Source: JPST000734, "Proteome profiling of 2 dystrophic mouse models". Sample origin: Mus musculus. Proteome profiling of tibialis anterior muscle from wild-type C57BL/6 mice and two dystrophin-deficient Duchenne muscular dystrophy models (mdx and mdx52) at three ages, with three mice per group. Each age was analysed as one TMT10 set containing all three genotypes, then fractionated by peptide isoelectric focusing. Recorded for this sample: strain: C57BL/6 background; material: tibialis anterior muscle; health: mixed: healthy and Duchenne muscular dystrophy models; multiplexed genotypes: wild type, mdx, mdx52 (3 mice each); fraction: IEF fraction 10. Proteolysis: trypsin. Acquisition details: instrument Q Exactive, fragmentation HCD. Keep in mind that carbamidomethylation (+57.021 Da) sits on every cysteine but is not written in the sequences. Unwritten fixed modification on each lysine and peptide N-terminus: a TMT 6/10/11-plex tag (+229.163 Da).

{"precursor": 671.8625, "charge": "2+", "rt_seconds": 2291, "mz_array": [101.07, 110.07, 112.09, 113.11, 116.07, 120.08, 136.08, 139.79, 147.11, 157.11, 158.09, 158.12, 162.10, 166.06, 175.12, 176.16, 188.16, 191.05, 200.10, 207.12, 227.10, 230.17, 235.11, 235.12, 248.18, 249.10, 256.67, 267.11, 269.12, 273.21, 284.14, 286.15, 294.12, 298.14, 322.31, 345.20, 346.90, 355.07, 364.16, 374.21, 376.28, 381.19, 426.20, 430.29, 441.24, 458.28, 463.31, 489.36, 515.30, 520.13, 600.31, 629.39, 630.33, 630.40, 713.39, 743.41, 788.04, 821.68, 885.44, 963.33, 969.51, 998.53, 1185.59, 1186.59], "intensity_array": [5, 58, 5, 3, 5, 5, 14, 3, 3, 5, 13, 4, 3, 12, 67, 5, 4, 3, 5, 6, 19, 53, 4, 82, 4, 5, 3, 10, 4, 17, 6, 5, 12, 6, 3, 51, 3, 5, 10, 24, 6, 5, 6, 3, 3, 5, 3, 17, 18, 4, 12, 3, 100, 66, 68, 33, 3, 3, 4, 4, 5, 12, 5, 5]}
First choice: DLGN(+0.98)LPEAQR [0.99]
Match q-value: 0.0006 | Protein: Starch-binding domain-containing protein 1 (Stbd1, Q8C7E7) | Neutral mass: 1341.710 Da | Residues the ladder does not order: P6-E7, A8-Q9
Peaks accounted for: 101.07 = imm(Q), 112.09 = imm(R-NH3), 157.11 = y1-H2O, 158.09 = y1-NH3, 175.12 = y1, 200.10 = internal-AQ, 227.10 = internal-PE, 230.17 = cleaved tag, 286.15 = y2-NH3, 298.14 = internal-PEA, 345.20 = b1, 374.21 = y3, 426.20 = internal-PEAQ, 430.29 = a2, 458.28 = b2, 515.30 = b3, 600.31 = y5, 630.33 = b4, 713.39 = y6, 743.41 = b5, 885.44 = y8, 969.51 = b7, 998.53 = y9